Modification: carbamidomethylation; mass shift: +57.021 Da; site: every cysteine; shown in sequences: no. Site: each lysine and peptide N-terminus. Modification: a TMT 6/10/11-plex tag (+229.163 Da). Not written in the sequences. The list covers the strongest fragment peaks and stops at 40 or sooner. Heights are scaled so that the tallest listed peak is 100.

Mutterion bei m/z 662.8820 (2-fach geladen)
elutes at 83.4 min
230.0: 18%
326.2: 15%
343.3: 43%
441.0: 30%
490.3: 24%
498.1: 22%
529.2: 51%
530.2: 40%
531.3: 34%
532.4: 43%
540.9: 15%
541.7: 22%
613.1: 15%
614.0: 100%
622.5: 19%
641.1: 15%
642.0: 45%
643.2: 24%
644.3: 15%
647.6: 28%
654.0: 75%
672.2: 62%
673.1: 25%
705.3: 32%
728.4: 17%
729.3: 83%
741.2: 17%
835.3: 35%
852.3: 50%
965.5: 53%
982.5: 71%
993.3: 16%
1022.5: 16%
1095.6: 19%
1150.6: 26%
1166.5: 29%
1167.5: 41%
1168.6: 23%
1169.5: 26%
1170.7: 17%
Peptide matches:
* LFSQFLGQR (99%)
Modifications: only the fixed ones
Calculated mass: 1323.7502 Da
Precursor error: -0.6 ppm
Explained intensity: 31%
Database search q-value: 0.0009
Protein: Glutathione S-transferase Mu 4 (Gstm4, Q8R5I6)
Residues: 137-145
Residues the ladder does not order: S3-Q4
Ion assignments:
- y7, 835.3
- y8, 982.5
- b1, 343.3
- b2, 490.3
- b4, 705.3
- b5, 852.3
- b6, 965.5
- b7, 1022.5
- b8, 1150.6
- parent-H2O 2+, 654.0

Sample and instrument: Sampled organism(s): Mus musculus. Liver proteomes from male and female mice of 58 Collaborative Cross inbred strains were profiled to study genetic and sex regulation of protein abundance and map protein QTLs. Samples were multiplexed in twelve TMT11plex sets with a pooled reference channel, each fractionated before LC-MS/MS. Conditions of this sample: material: liver; strain: Collaborative Cross inbred strains (mixed); mixed: 10 Collaborative Cross mice of both sexes plus pooled reference channel. The protein sample was treated with trypsin for digestion. Run on Orbitrap Fusion Lumos, fragmented with CID. Fragment masses are of low resolution, good to about 0.5 m/z.